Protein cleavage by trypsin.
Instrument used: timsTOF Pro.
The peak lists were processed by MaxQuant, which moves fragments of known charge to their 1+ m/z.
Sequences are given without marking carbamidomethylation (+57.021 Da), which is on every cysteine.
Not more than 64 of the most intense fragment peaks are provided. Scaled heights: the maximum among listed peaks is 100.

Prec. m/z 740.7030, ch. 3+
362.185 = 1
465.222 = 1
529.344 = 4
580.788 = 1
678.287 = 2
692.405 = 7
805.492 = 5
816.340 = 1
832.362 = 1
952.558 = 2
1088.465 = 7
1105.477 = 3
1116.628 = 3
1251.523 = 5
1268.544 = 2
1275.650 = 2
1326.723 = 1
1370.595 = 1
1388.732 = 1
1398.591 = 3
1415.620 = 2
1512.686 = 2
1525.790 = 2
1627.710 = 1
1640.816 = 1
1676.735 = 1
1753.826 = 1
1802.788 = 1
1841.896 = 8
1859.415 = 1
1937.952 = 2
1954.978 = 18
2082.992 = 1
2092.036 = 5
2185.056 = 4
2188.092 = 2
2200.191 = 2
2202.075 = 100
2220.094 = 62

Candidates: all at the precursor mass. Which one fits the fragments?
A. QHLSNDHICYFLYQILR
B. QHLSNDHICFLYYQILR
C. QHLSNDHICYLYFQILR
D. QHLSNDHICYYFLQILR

QHLSNDHICYFLYQILR, candidate A.

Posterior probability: 0.99
Labelled peaks: b3-17 (362.185); y4 (529.344); b6-17 (678.287); y5 (692.405); y6 (805.492); b7 (832.362); y7 (952.558); b9 (1105.477); b10-17 (1251.523); b10 (1268.544); y9 (1275.650); y10 (1388.732); b11-17 (1398.591); b11 (1415.620); y11 (1525.790); y12 (1640.816); b14-17 (1802.788); y14 (1841.896); y15-17 (1937.952); y15 (1954.978); y16 (2092.036); parent (2220.094)